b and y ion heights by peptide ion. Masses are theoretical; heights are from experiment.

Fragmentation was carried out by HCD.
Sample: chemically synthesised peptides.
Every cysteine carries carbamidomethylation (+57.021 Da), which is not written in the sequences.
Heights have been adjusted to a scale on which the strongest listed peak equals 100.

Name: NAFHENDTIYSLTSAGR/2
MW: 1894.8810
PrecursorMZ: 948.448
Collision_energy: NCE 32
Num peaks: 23
175.119 30 y1
186.087 34 b2
232.140 10 y2
303.178 9 y3
333.156 30 b3
390.210 25 y4
470.215 45 b4
491.257 37 y5
599.257 34 b5
691.373 40 y7
782.374 100 y14^2
828.327 18 b7
854.437 75 y8
855.908 26 y15^2
891.426 13 y16^2
929.375 17 b8
967.521 23 y9
1042.459 12 b9
1068.568 48 y10
1183.595 27 y11
1297.638 96 y12
1426.681 89 y13
1563.740 42 y14

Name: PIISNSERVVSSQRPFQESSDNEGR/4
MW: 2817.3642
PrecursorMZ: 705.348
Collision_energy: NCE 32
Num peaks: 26
175.119 3 y1
211.144 26 b2
232.140 7 y2
324.228 3 b3
411.260 1 b4
449.243 1 b8^2
475.226 7 y4
498.777 1 b9^2
548.311 1 b10^2
590.253 1 y5
633.273 1 y11^2
693.339 3 y18^3
711.324 1 y12^2
736.353 1 y19^3
764.317 3 y7
765.363 3 y20^3
803.378 5 y21^3
818.869 1 y14^2
832.388 43 y22^3
862.385 5 y15^2
870.083 100 y23^3
907.778 30 y24^3
911.919 3 y16^2
961.454 2 y17^2
1021.418 1 y9
1265.539 2 y11

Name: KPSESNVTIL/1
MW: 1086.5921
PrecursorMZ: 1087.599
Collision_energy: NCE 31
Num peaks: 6
313.187 12 b3
442.230 10 b4
643.305 26 b6
742.373 100 b7
843.421 53 b8
956.505 89 b9

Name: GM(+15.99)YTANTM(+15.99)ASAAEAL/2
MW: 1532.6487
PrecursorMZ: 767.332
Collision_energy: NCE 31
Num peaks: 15
132.102 65 y1
203.139 100 y2
205.064 47 b2
332.182 10 y3
368.127 23 b3
403.219 5 y4
469.175 23 b4
540.212 14 b5
654.255 9 b6
755.303 9 b7
902.338 6 b8
973.375 9 b9
1060.407 7 b10
1131.445 10 b11
1202.482 8 b12

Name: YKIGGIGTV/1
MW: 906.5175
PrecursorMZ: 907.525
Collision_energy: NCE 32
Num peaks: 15
118.086 3 y1
219.134 11 y2
276.155 19 y3
292.166 75 b2
389.239 7 y4
405.250 61 b3
446.261 7 y5
462.271 20 b4
503.282 25 y6
519.293 47 b5
616.366 38 y7
632.377 100 b6
689.398 25 b7
744.461 23 y8
790.446 31 b8

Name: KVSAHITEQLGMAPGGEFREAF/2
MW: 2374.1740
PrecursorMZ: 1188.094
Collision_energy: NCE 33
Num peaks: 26
166.086 3 y1
386.240 8 b4
522.267 8 y4
523.299 60 b5
636.383 55 b6
669.336 30 y5
737.430 12 b7
798.378 3 y6
855.400 6 y7
866.473 19 b8
912.421 7 y8
994.532 23 b9
995.478 19 y18^2
1009.474 100 y9
1070.036 6 b20^2
1074.513 9 y20^2
1080.511 41 y10
1105.555 11 b21^2
1107.616 17 b10
1164.637 10 b11
1211.551 13 y11
1268.573 53 y12
1295.678 12 b12
1366.715 20 b13
1381.657 21 y13
1509.715 12 y14

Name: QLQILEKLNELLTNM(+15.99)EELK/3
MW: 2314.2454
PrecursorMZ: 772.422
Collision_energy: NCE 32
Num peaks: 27
147.113 18 y1
242.150 44 b2
260.197 23 y2
370.208 28 b3
389.239 9 y3
440.708 5 y7^2
483.293 8 b4
497.250 6 y8^2
518.282 10 y4
605.346 6 b10^2
661.888 2 b11^2
665.317 10 y5
725.419 6 b6
779.360 36 y6
795.924 12 y13^2
860.445 14 y14^2
880.408 100 y7
916.987 22 y15^2
973.529 13 y16^2
993.492 63 y8
1037.559 17 y17^2
1094.101 2 y18^2
1106.576 19 y9
1209.684 2 b10
1235.619 8 y10
1349.662 10 y11
1462.746 5 y12

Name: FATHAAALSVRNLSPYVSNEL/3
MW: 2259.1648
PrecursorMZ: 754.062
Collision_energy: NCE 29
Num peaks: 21
132.102 33 y1
219.113 7 b2
375.187 7 y3
457.219 9 b4
462.219 8 y4
528.257 26 b5
563.312 9 b11^2
599.294 21 b6
620.333 18 b12^2
670.331 16 b7
676.875 22 b13^2
720.391 100 b14^2
768.918 21 b15^2
783.415 11 b8
821.404 12 y7
850.449 69 b16^2
899.984 32 b17^2
943.500 17 b18^2
1000.521 10 b19^2
1065.042 15 b20^2
1439.775 9 b14

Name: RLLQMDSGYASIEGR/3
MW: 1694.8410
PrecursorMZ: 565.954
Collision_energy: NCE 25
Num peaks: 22
232.140 11 y2
281.153 3 y5^2
316.672 9 y6^2
361.183 34 y3
383.277 11 b3
451.232 5 b8^2
474.267 30 y4
511.335 31 b4
532.763 10 b9^2
561.299 99 y5
568.282 5 b10^2
632.336 100 y6
642.376 9 b5
668.340 4 b12^2
757.403 17 b6
795.400 17 y7
844.435 13 b7
852.421 16 y8
901.456 75 b8
939.453 12 y9
1054.480 5 y10
1064.519 36 b9

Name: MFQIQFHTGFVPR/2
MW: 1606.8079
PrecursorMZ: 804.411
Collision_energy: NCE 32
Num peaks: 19
175.119 20 y1
272.172 43 y2
279.116 36 b2
371.240 13 y3
407.175 84 b3
518.309 10 y4
520.259 19 b4
575.330 34 y5
601.327 17 y10^2
648.317 9 b5
665.357 12 y11^2
676.378 53 y6
795.386 11 b6
813.437 77 y7
960.505 82 y8
1088.564 100 y9
1201.648 47 y10
1329.706 20 y11
1476.775 8 y12

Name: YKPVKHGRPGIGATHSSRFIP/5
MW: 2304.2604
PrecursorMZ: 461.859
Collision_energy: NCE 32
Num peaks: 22
116.071 100 y1
229.155 3 y2
292.166 25 b2
389.218 3 b3
422.227 19 y7^2
447.242 13 y13^3
454.598 3 b13^3
472.751 4 y8^2
518.283 16 y15^3
532.312 9 b9^2
562.978 4 b16^3
563.969 70 y16^3
606.668 35 y17^3
619.356 25 y5
639.690 15 y18^3
672.041 11 y19^3
681.394 9 b13^2
706.388 87 y6
776.921 18 y15^2
843.447 11 y7
843.963 4 b16^2
845.450 33 y16^2

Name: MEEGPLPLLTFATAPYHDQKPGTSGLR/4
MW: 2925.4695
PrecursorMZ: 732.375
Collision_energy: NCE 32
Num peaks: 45
175.119 10 y1
261.090 62 b2
288.203 2 y2
344.193 7 y7^2
390.133 11 b3
432.257 3 y4
447.154 7 b4
485.916 7 y13^3
509.595 2 y14^3
529.783 3 y10^2
533.304 2 y5
543.278 3 y15^3
544.207 3 b5
590.326 7 y6
598.313 21 y11^2
615.980 3 y17^3
649.662 3 y18^3
657.291 26 b6
679.844 5 y12^2
687.378 77 y7
728.371 100 y13^2
754.344 8 b7
757.402 23 y21^3
763.889 32 y14^2
795.097 2 y22^3
814.413 51 y15^2
849.932 65 y16^2
867.428 21 b8
889.469 2 y25^3
923.466 59 y17^2
932.484 2 y26^3
943.532 21 y9
973.990 63 y18^2
980.512 8 b9
1030.532 33 y19^2
1058.559 17 y10
1081.560 7 b10
1087.074 9 y20^2
1135.600 43 y21^2
1192.142 2 y22^2
1195.618 8 y11
1358.681 4 y12
1455.734 20 y13
1526.771 3 y14
1627.819 2 y15

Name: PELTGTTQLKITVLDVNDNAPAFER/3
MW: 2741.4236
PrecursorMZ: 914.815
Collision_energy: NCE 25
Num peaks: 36
175.119 13 y1
227.103 51 b2
304.162 8 y2
340.187 33 b3
441.234 18 b4
451.230 13 y3
566.773 8 y10^2
591.840 19 b11^2
599.304 8 b6
619.320 94 y5
642.364 17 b12^2
690.357 26 y6
691.898 15 b13^2
700.351 11 b7
804.400 37 y7
805.954 74 b15^2
828.410 17 b8
855.488 20 b16^2
912.509 12 b17^2
919.427 46 y8
941.494 35 b9
970.023 18 b18^2
1027.044 16 b19^2
1033.470 100 y9
1062.563 25 b20^2
1069.589 13 b10
1072.571 11 y19^2
1132.538 42 y10
1151.605 34 y21^2
1182.673 10 b11
1202.129 23 y22^2
1247.565 61 y11
1258.671 30 y23^2
1360.649 36 y12
1382.789 12 b13
1495.873 8 b14